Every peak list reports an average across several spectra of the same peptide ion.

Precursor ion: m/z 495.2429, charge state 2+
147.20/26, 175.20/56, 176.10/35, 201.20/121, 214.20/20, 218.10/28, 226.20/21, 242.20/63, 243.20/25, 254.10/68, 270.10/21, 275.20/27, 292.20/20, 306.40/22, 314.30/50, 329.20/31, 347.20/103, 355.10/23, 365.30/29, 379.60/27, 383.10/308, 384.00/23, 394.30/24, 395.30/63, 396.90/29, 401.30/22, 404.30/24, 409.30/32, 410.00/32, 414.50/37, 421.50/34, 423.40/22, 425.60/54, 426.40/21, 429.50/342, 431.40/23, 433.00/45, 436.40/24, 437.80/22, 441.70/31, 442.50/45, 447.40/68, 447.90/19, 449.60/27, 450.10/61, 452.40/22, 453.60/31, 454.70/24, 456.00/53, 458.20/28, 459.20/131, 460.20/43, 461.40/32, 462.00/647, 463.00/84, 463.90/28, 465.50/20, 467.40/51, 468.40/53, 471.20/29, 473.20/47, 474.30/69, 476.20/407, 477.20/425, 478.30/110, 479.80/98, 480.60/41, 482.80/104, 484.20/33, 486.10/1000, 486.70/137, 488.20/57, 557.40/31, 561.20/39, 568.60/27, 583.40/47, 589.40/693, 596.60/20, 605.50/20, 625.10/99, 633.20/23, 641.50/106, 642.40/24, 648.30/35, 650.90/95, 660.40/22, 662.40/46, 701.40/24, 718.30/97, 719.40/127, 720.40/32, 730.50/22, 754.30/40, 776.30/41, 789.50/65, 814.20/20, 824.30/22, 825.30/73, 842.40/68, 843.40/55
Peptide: EAAELEEAK
Confidence: near certain, 99%
Molecular formula: C41H68N10O18 | Share of listed intensity explained: 42% | Backbone bonds with an ion: 7 of 8 | Protein match: Mannan polymerase II complex anp1 subunit (anp1, O74745) | Residues: 394-402 | Organism: Schizosaccharomyces pombe | Residues the ladder does not order: E1-A2
Matched peaks: 147.20 y1; 201.20 b2 or y2-NH3; 218.10 y2; 254.10 b3-H2O; 347.20 y3; 383.10 b4-H2O; 384.00 b4-H2O isotope; 401.30 b4; 458.20 y4-H2O; 459.20 y4-NH3; 460.20 y4-NH3 isotope; 476.20 y4; 486.10 parent-H2O++; 589.40 y5; 625.10 b6-H2O; 718.30 y6; 754.30 b7-H2O; 789.50 y7; 842.40 y8-H2O

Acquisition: The sample was sourced from Schizosaccharomyces pombe. Peptide fragmentation: CID. MS2 resolution: low (0.5 m/z tolerance).